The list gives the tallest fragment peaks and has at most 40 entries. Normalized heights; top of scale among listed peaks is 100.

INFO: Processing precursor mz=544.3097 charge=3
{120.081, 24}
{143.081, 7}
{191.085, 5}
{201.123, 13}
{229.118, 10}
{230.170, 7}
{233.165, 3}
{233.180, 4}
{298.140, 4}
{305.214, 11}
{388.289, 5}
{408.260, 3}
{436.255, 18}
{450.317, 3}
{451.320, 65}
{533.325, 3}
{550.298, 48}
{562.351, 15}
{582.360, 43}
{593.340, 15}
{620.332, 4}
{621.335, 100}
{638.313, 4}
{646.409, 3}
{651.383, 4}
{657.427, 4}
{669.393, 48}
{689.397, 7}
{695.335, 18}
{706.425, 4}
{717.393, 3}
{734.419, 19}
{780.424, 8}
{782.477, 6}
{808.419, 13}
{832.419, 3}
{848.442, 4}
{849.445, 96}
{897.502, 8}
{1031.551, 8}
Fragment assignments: 451.32 is y1 +K[TMTpro], 582.36 is y2 +M, 669.39 is y3 +S, 782.48 is y4 +L, 897.50 is y5 +D, 436.26 is b1 +[TMTpro]-M, 550.30 is b2 +N, 621.34 is b3 +A, 734.42 is b4 +L, 849.45 is b5 +D, 651.38 is y3-H2O, 717.39 is b4-NH3, 832.42 is b5-NH3, 1031.55 is b7-H2O, 408.26 is a1, 593.34 is a3, 706.43 is a4, 201.12 is internal-LS, 229.12 is internal-LD, 305.21 is intact tag
Putative peptide: [TMTpro]-MNALDLSMK[TMTpro], 0.99
Monoisotopic mass: 1629.9079 Da
Bond coverage: 8 of 8
From protein: Heme oxygenase 2 (Hmox2, P23711)
Observed mass: 1629.907 Da

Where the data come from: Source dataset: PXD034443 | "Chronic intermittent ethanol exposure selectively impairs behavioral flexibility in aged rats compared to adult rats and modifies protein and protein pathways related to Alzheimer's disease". Sample species: Rattus norvegicus. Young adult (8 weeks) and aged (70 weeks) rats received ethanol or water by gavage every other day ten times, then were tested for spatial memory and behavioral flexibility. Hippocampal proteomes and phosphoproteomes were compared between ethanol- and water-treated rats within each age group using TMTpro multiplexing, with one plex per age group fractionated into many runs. Experimental condition: material: hippocampus; time: young adult (8 weeks old at start); tmt mix: ethanol gavage and water gavage rats; fraction: 12. Digestion was done with trypsin. Run on Q Exactive HF.